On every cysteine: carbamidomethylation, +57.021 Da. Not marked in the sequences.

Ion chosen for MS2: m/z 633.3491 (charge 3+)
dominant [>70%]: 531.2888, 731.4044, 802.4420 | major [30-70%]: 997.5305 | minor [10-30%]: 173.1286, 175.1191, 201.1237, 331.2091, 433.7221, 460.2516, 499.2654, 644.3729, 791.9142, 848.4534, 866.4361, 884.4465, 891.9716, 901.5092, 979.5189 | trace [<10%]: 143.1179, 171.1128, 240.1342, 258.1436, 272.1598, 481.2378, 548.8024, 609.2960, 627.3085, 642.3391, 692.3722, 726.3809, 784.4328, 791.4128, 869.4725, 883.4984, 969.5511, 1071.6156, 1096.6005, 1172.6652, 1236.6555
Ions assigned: 175.12 [y1 +R] | 331.21 [y3 +GV] | 460.25 [y4 +E] | 531.29 [y5 +A] | 644.37 [y6 +I] | 731.40 [y7 +S] | 802.44 [y8 +A] | 901.51 [y9 +V] | 1071.62 [y11 +GL] | 1172.67 [y12 +T] | 627.31 [b8] | 726.38 [b9 +V] | 884.45 [b11 +TG] | 997.53 [b12 +L] | 1096.60 [b13 +V] | 784.43 [y8-H2O] | 883.50 [y9-H2O] | 481.24 [b6-H2O] | 609.30 [b8-H2O] | 866.44 [b11-H2O] | 979.52 [b12-H2O] | 1236.66 [b15-H2O] | 143.12 [internal-AV-CO] | 171.11 [internal-AV] | 173.13 [internal-VT-CO] | 201.12 [internal-VT] | 240.13 [internal-VTG-H2O] | 258.14 [internal-VTG] | 272.16 [internal-AVT]
ID: AGPSSVGAVTGLVASIAEGVR (0.99)
Modifications: none | Elemental formula: C81H140N24O28 | Calculated monoisotopic mass: 1897.0269 Da | Precursor error: -0.7 ppm | Share of listed intensity explained: 87% | From protein: Tryptophan synthase alpha chain (trpA, A0ABX6ELJ0) | Position in protein: 251-271 | Residues whose order the peaks leave open: A1-A8, G19-V20

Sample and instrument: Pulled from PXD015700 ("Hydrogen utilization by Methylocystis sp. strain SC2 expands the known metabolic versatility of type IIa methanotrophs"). The sample originates from Methylocystis hydrogenophila. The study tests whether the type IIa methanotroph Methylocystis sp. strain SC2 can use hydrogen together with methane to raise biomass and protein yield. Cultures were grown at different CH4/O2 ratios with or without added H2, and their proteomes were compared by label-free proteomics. Experimental condition: strain: SC2; material: cells. Cleaved with trypsin. Acquired on Q Exactive.